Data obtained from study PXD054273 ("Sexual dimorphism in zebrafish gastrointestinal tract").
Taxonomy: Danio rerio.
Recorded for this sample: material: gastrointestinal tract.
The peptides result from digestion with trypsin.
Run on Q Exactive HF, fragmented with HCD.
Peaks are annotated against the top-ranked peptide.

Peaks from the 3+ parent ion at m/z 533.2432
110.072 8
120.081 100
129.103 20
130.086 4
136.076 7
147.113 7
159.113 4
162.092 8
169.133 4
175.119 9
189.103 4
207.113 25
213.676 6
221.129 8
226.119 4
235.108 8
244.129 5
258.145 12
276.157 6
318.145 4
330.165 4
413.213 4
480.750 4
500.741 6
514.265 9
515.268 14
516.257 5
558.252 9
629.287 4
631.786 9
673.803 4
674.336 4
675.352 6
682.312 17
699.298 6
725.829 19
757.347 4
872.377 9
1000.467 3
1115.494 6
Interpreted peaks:
147.113 y1
276.157 y2
413.213 y3
207.113 y3²⁺
514.265 y4
629.287 y5
757.347 y6
872.377 y7
1000.467 y8
500.741 y8²⁺
1115.494 y9
558.252 y9²⁺
631.786 y10²⁺
682.312 y11²⁺
725.829 y12²⁺
235.108 b2
129.103 y1-H2O
130.086 y1-NH3
258.145 y2-H2O
673.803 y11-NH3²⁺
318.145 b3-H2O
244.129 int. DK
110.072 imm. H
120.081 imm. F
Possible identities:
#1 FSTFDKDQDTHEK: 99%
Calculated monoisotopic mass: 1596.7056 Da; Precursor error: +1.3 ppm; Bonds covered: 12 of 12; Protein: Microfibril-associated glycoprotein 4-like isoform X1 (mfap4.5, A0AC58I5B7)